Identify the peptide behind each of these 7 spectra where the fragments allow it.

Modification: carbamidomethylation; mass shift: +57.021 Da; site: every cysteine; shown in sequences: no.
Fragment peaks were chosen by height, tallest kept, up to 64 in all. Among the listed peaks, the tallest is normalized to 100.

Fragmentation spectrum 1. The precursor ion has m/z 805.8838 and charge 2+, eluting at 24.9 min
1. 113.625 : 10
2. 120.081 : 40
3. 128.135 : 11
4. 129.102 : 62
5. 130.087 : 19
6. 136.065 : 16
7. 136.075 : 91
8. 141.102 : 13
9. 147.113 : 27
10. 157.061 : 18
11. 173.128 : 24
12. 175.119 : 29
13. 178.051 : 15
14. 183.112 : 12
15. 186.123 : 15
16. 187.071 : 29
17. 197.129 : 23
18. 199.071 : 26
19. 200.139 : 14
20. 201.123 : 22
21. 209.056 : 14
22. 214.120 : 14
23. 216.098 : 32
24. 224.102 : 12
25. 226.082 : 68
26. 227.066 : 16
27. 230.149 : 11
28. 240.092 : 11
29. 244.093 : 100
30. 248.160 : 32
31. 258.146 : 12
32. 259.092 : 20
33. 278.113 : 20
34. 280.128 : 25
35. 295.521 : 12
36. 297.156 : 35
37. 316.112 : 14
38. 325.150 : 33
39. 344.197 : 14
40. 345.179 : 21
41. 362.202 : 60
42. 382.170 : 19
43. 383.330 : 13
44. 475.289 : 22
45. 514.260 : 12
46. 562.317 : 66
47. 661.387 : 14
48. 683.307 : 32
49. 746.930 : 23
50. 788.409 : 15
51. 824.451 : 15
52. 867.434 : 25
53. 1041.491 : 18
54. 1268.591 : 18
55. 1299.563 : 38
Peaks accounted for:
y(1): 147.113
y(2): 248.160
y(3): 362.202
y(4): 475.289
y(5): 562.317
y(6): 661.387
y(7): 824.451
y(11): 1268.591
b(2): 244.093
y(1)-H2O: 129.102
y(1)-NH3: 130.087
y(2)-H2O: 230.149
y(3)-H2O: 344.197
y(3)-NH3: 345.179
b(2)-H2O: 226.082
b(2)-NH3: 227.066
b(3)-H2O: 325.150
b(4)-H2O: 382.170
a(2): 216.098
SL-CO internal: 173.128
SL-H2O internal: 183.112
NV-CO internal: 186.123
GE internal: 187.071
SL internal: 201.123
NV internal: 214.120
EE internal: 259.092
GEE internal: 316.112
imm(Y): 136.075
Sequence: ENVGEEEYVSLNTK
Probability: 99%
Other contenders: none in contention
Modified residues: none; Monoisotopic mass: 1609.7471 Da; Precursor error: +3.7 ppm; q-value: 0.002; Source protein: Phosphoglycerate mutase, putative (PF3D7_0310300, C0H469); Organism: Plasmodium falciparum; Observed mass: 1609.753 Da

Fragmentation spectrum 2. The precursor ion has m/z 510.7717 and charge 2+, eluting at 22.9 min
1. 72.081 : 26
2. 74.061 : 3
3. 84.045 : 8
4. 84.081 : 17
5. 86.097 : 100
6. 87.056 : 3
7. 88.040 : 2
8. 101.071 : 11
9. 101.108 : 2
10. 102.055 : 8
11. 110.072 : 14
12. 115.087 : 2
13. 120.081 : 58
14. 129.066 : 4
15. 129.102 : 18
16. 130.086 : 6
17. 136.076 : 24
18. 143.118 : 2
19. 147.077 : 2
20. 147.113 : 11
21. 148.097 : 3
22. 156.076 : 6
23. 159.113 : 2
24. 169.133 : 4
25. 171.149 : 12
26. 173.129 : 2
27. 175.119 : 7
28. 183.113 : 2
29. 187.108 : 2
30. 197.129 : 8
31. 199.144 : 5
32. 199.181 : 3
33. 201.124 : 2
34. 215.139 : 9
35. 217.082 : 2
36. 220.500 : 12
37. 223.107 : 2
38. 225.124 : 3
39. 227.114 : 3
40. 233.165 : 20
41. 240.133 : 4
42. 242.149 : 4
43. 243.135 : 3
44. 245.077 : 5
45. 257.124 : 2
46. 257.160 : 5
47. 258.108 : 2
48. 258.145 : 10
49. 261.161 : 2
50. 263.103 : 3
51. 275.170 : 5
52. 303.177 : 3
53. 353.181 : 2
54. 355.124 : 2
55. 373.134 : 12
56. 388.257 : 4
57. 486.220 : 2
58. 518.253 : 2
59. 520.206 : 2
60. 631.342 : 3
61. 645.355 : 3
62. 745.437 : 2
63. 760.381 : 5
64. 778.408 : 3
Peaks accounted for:
y(1): 147.113
y(2): 275.170
y(3): 388.257
y(5): 645.355
y(6): 760.381
b(2): 261.161
y(1)-H2O: 129.102
y(1)-NH3: 130.086
y(2)-H2O: 257.160
y(2)-NH3: 258.145
a(2): 233.165
DE-CO internal: 217.082
QL internal: 242.149
DE internal: 245.077
EQ internal: 258.108
FD internal: 263.103
DEQ-H2O internal: 355.124
DEQ internal: 373.134
DEQL internal: 486.220
FDEQ internal: 520.206
imm(E-H2O): 84.045
imm(K-NH3): 84.081
imm(L/I): 86.097
imm(D): 88.040
imm(Q): 101.071
imm(K): 101.108
imm(E): 102.055
imm(F): 120.081
Sequence: LFDEQLQK
Probability: 75%
Other contenders: other (prob. 25%)
Observed mass: 1019.529 Da

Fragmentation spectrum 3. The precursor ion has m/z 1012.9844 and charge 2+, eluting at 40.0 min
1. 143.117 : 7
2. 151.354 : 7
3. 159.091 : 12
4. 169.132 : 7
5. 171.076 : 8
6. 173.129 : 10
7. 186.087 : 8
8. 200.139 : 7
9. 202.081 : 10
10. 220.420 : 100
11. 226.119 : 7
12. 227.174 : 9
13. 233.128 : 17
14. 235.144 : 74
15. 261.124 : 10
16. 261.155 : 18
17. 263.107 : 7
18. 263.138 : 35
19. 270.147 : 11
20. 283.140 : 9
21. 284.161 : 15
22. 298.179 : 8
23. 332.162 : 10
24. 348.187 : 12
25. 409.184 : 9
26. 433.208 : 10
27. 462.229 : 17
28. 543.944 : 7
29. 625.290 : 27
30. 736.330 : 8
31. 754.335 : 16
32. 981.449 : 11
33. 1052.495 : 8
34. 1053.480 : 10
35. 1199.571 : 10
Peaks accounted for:
y(2): 261.155
y(3): 348.187
y(4): 462.229
y(5): 625.290
y(6): 754.335
y(9): 1052.495
y(10): 1199.571
b(2): 263.138
y(6)-H2O: 736.330
b(3)-H2O: 332.162
b(4)-H2O: 433.208
a(2): 235.144
AN internal: 186.087
NS internal: 202.081
Sequence: YVSTLFDFANLEYNSNK
Probability: 99%
Other contenders: none in contention
Modified residues: none; Monoisotopic mass: 2023.9527 Da; Precursor error: +0.8 ppm; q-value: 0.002; Source protein: Multidrug resistance protein 1 (PF3D7_0523000, Q7K6A5); Organism: Plasmodium falciparum; Observed mass: 2023.954 Da

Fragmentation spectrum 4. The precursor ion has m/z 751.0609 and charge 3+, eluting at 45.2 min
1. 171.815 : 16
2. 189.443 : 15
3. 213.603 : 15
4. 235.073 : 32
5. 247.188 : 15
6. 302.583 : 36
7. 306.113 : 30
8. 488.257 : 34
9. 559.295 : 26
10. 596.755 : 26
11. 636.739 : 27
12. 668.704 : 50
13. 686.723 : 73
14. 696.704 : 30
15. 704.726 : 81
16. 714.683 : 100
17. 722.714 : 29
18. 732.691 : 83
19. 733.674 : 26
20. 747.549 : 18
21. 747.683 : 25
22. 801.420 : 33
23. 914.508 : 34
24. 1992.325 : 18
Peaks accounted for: none made
Sequence: no reliable match
Observed mass: 2250.161 Da

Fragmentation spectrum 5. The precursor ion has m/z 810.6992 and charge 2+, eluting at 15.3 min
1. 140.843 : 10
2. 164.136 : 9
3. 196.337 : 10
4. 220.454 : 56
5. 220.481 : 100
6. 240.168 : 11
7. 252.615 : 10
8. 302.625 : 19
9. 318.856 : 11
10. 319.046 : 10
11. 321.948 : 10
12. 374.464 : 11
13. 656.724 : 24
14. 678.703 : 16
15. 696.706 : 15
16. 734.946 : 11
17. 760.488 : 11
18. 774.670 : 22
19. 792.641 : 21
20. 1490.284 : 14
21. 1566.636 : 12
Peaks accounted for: none made
Sequence: unassigned
Observed mass: 1619.384 Da

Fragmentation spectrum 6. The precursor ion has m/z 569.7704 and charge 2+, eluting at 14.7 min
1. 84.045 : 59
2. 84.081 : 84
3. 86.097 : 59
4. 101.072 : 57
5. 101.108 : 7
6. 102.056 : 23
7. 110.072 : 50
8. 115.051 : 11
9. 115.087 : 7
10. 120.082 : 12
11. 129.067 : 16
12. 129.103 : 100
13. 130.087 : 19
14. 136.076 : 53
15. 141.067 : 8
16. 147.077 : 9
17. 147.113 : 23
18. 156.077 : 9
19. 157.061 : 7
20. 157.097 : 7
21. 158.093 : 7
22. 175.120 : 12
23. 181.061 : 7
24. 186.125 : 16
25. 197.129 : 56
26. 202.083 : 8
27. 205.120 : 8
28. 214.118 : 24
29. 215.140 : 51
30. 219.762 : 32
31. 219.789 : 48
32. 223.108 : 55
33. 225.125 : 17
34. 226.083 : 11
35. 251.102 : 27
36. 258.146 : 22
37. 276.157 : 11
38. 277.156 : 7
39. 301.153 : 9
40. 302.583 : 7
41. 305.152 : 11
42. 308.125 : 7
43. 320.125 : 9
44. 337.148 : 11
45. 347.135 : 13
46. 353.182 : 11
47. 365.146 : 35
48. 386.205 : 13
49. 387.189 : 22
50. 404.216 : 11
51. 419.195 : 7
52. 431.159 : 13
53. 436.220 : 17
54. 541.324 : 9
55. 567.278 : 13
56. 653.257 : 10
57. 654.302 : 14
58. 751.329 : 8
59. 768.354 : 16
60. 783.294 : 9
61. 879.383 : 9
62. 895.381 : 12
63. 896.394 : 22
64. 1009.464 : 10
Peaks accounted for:
y(1): 147.113
y(2): 276.157
y(3): 404.216
y(4): 567.278
y(5): 654.302
y(6): 768.354
y(7): 896.394
y(1)-H2O: 129.103
y(1)-NH3: 130.087
y(2)-H2O: 258.146
y(3)-H2O: 386.205
y(3)-NH3: 387.189
y(6)-NH3: 751.329
y(7)-NH3: 879.383
b(2)-H2O: 225.125
b(3)-H2O: 353.182
a(1): 102.056
a(2): 215.140
NSY-H2O internal: 347.135
NSY internal: 365.146
imm(E-H2O): 84.045
imm(K-NH3): 84.081
imm(L/I): 86.097
imm(Q): 101.072
imm(K): 101.108
imm(Y): 136.076
Sequence: ELQNSYQEK
Probability: 99%
Other contenders: none in contention
Modified residues: none; Monoisotopic mass: 1137.5302 Da; Precursor error: -3.5 ppm; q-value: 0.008; Source protein: Nuclear segregation protein (PF3D7_0617200, C6KT13); Organism: Plasmodium falciparum; Observed mass: 1137.526 Da

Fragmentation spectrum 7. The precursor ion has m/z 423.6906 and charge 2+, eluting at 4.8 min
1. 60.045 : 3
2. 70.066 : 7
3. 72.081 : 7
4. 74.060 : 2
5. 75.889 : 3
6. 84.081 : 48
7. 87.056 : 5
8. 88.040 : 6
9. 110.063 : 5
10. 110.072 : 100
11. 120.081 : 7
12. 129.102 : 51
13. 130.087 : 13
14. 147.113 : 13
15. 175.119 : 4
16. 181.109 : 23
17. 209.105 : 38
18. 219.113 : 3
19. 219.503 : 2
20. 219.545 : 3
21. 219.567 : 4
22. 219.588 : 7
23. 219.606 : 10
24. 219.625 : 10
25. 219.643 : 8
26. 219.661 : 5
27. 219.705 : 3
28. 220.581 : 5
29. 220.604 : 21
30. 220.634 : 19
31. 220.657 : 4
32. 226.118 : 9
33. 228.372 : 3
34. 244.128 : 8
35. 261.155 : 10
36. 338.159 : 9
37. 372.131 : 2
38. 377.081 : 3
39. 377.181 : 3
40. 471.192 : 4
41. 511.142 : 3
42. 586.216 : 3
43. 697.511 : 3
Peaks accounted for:
y(1): 147.113
y(2): 261.155
b(2): 209.105
b(4): 471.192
b(5): 586.216
y(1)-H2O: 129.102
y(1)-NH3: 130.087
y(2)-NH3: 244.128
b(3)-H2O: 338.159
a(2): 181.109
AF internal: 219.113
imm(K-NH3): 84.081
imm(N): 87.056
imm(D): 88.040
imm(H): 110.072
imm(F): 120.081
Sequence: HAFDDNK
Probability: 45%
Other contenders: other (prob. 55%)
Observed mass: 845.367 Da

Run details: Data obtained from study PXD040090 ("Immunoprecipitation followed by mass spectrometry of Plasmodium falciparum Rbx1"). The biological material was derived from Plasmodium falciparum 3D7. Protease: trypsin. Data were collected with HCD fragmentation on Q Exactive HF.